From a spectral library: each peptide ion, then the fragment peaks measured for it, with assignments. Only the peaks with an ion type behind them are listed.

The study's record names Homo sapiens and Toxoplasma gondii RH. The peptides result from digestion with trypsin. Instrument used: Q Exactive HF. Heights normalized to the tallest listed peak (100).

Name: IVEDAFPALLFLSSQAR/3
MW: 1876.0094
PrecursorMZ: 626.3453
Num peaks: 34
120.081 4 immonium F
169.098 1 internal PA
175.119 1 y1
185.165 3 a2
213.160 1 b2
233.165 2 internal LF-CO
261.160 1 internal LF
282.182 4 internal PAL
316.115 2 internal EDA
374.217 2 y3
395.266 3 internal PALL
415.182 2 internal VEDA
457.229 2 b4
461.247 11 y4
463.183 3 internal EDAF
528.267 4 b5
531.254 2 y5-NH3
542.334 3 internal PALLF
548.280 57 y5
643.350 4 y6-H2O
647.341 3 a6
657.322 1 b6-H2O
661.364 55 y6
675.337 17 b6
790.417 5 y7-H2O
808.433 100 y7
815.431 3 a8
843.424 20 b8
921.517 41 y8
928.515 3 a9
956.507 19 b9
1034.599 16 y9
1105.640 9 y10
1202.696 38 y11
Reliability: secure

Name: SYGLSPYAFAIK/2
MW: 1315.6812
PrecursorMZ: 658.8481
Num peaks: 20
120.081 11 immonium F
129.103 8 y1-H2O
136.076 14 immonium Y
147.113 6 y1
223.108 57 a2
251.103 19 b2
260.197 7 y2
308.125 37 b3
331.236 8 y3
332.160 12 internal PYA
405.229 6 y7++
478.308 20 y4
479.228 10 internal PYAF
550.267 32 internal PYAFA
663.352 12 internal PYAFAI
712.409 11 y6
809.460 100 y7
878.468 16 y8-H2O
896.486 85 y8
1066.601 95 y10
Reliability: secure

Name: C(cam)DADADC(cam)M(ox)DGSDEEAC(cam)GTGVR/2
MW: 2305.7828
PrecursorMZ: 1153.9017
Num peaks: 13
133.043 1 a1
175.119 3 y1
276.065 8 b2
331.207 4 y3
347.103 8 b3
462.125 9 b4
489.279 16 y5
649.309 21 y6
720.345 56 y7
849.384 30 y8
978.425 23 y9
1093.465 64 y10
1237.505 100 y12
Reliability: secure

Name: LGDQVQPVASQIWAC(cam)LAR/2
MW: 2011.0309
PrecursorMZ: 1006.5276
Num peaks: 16
301.116 1 internal GDQ
400.182 1 internal GDQV
414.198 2 b4
485.272 2 a5
513.270 2 b5
590.311 1 y5
623.309 1 b6-H2O
776.391 4 y6
889.463 3 y7
1017.545 2 y8
1104.561 9 y9
1158.571 2 y10-NH3
1175.597 14 y10
1371.723 100 y12
1482.759 9 y13-NH3
1499.764 25 y13
Reliability: secure

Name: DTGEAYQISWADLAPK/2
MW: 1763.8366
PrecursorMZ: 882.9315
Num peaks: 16
136.076 7 immonium Y
244.166 21 y2
256.092 8 b3-H2O
258.109 13 internal GEA
315.204 10 y3
403.147 11 b4
428.287 9 y4
474.187 15 b5
614.354 10 y6
765.298 15 b7
800.427 18 y7
887.463 100 y8
1000.550 74 y9
1111.576 26 y10-NH3
1128.594 56 y10
1291.652 59 y11
Reliability: secure

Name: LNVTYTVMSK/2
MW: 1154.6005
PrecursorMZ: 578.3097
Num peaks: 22
129.103 3 y1-H2O
147.113 3 y1
183.113 11 internal VT-H2O
200.140 20 a2
201.123 3 internal VT
211.109 8 b2-NH3
228.135 36 b2
234.146 9 y2
297.155 3 internal NVT-H2O
315.166 3 internal NVT
327.205 3 b3
348.156 7 y3-NH3
365.185 25 y3
411.224 7 b4-NH3
447.225 17 y4-NH3
464.251 17 y4
565.301 29 y5
728.366 68 y6
811.396 7 y7-H2O
829.412 100 y7
928.488 62 y8
1042.533 16 y9
Reliability: secure